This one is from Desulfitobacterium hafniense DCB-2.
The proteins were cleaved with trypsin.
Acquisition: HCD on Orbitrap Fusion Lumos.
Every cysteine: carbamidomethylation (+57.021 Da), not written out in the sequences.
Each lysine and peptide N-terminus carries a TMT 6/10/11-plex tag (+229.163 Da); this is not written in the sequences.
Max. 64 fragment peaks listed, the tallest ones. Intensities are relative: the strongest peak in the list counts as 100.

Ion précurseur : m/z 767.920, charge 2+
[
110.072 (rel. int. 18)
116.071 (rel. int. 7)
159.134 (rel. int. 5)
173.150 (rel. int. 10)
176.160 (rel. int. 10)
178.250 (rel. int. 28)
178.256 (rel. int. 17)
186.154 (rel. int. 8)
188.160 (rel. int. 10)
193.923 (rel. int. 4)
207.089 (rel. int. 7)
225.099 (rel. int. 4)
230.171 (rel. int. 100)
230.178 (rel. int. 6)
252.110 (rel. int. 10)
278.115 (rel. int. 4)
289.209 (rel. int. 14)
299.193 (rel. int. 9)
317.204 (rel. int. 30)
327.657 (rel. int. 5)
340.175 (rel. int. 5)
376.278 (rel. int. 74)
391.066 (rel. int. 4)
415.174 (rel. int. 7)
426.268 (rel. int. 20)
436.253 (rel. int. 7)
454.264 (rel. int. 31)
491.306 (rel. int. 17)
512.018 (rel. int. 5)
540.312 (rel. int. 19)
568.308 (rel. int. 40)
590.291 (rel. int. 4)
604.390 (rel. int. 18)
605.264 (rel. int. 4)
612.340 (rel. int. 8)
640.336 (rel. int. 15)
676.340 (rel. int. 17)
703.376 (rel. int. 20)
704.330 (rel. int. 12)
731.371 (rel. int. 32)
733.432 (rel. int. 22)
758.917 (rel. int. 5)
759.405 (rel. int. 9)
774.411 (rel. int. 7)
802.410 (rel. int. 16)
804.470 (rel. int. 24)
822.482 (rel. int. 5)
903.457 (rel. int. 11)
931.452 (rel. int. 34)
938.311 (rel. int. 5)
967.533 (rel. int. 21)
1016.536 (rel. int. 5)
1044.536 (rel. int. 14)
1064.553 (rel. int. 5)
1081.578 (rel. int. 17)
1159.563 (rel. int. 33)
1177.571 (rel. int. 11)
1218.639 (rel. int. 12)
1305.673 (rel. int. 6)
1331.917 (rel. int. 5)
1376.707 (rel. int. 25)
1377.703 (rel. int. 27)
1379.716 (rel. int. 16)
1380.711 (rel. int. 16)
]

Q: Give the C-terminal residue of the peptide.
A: K = lysine.

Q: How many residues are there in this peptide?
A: Length: 9 residues.

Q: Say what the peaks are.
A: 376.278 [y1 +K] | 491.306 [y2 +D] | 604.390 [y3 +L] | 733.432 [y4 +E] | 804.470 [y5 +A] | 967.533 [y6 +Y] | 1081.578 [y7 +N] | 1218.639 [y8 +H] | 317.204 [b1 +S] | 454.264 [b2 +H] | 568.308 [b3 +N] | 731.371 [b4 +Y] | 802.410 [b5 +A] | 931.452 [b6 +E] | 1044.536 [b7 +L] | 1159.563 [b8 +D] | 1064.553 [y7-NH3] | 436.253 [b2-H2O] | 289.209 [a1] | 426.268 [a2] | 540.312 [a3] | 703.376 [a4] | 774.411 [a5] | 903.457 [a6] | 1016.536 [a7] | 758.917 [precursor-H2O++] | 759.405 [precursor-NH3++] | 252.110 [internal HN] | 278.115 [internal NY] | 415.174 [internal HNY] | 110.072 [immonium H] | 230.171 [tag ion]

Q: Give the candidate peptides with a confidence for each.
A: SHNYAELDK (99%)